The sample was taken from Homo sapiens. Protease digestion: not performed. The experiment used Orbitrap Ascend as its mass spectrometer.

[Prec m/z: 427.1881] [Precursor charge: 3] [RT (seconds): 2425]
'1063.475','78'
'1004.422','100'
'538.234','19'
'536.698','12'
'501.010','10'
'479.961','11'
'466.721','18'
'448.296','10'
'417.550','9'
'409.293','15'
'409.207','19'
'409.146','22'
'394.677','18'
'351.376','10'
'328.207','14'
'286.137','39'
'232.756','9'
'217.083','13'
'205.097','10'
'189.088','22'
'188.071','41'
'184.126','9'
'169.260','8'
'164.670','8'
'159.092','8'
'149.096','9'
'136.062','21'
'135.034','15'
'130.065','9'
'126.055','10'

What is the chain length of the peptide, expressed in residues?
Residue count: 10.

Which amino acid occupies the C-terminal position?
That is tryptophan (W).

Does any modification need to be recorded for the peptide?
The answer is no.

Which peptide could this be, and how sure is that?
1) SEMDRRNDAW (high)

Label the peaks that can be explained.
imm. W = 159.09, a2 = 189.09, y1 = 205.10, b2 = 217.08, y6^2 = 409.21, y7^2 = 466.72, b9^2 = 538.23, b8 = 1004.42, y8 = 1063.48